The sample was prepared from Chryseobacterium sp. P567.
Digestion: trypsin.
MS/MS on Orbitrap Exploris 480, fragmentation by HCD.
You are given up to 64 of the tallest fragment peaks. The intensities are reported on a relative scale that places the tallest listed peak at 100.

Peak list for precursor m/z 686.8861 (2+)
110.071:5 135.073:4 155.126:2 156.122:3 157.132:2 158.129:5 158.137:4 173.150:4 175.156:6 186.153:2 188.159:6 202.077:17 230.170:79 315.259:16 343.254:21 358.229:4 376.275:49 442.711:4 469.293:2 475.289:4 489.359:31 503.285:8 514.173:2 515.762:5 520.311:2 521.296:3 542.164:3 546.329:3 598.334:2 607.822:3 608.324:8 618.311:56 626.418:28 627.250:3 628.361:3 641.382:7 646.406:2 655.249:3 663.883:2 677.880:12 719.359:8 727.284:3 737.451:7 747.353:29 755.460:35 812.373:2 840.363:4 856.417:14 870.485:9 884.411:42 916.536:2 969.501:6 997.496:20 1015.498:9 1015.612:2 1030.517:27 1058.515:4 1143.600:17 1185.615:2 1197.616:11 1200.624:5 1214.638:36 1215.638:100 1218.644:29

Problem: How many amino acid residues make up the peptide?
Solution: Its length is 7 residues.

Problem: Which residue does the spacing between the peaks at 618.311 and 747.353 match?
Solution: It works out to 129.042, which fits glutamate (E) (residue mass 129.043).

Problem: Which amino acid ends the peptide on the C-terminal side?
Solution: The residue is lysine (K).

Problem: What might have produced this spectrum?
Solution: (tmt)-LC(cam)DEHLK(tmt)
Confidence: secure
Other contenders: none

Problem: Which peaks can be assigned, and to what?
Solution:
  110.071 H immonium
  230.170 whole tag
  315.259 a1
  343.254 b1
  376.275 y1
  442.711 b5^2+
  475.289 a2
  489.359 y2
  503.285 b2
  515.762 y6^2+
  542.164 internal-C(cam)DEH
  618.311 b3
  626.418 y3
  677.880 precursor-18^2+
  719.359 a4
  737.451 y4-18
  747.353 b4
  755.460 y4
  856.417 a5
  870.485 y5
  884.411 b5
  969.501 a6
  997.496 b6
  1030.517 y6

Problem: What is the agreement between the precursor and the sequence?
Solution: theoretical_mz=686.8866; error=-0.7 ppm.

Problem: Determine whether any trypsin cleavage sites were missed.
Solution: None.